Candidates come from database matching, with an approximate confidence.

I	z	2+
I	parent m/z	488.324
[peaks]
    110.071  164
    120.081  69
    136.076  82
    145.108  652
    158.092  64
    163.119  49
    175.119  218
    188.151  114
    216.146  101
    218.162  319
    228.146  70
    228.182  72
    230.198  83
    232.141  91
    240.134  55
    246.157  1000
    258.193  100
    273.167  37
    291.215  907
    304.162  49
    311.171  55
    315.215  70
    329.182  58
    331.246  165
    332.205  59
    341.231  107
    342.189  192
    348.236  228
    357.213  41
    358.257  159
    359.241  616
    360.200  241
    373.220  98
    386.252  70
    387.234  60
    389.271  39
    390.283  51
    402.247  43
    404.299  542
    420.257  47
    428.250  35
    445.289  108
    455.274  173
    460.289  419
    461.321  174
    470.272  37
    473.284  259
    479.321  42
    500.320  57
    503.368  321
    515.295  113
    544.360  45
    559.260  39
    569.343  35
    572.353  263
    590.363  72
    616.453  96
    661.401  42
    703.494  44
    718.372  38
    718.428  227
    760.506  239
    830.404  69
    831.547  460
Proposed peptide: [+144.1021]-AGSIVLK[+144.1021]
Confidence: 0.99
Molecular formula: C39[13C]6H82N10[15N]2O11
Calculated mass: 974.6368 Da
Explained intensity: 42%
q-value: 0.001
Organism: Mus musculus
Measured neutral mass: 974.633 Da
Residues whose order the peaks leave open: none
Marked peaks: {"cleaved tag": 145.108, "a1+": 188.151, "b1+": 216.146, "b2+": 273.167, "y1+": 291.215, "a3+": 332.205, "b3-H2O+": 342.189, "GSIV internal": 357.213, "b3+": 360.200, "y2+": 404.299, "a4+": 445.289, "b4-H2O+": 455.274, "b4+": 473.284, "precursor-H2O++": 479.321, "y3+": 503.368, "a5+": 544.360, "b5+": 572.353, "y4+": 616.453, "y6+": 760.506}

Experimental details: Material from Mus musculus was analysed. Sample details: material: sperm; itraq mix: Cmtm4 knockout and wild type. The digest was prepared with trypsin. MS used: Q Exactive.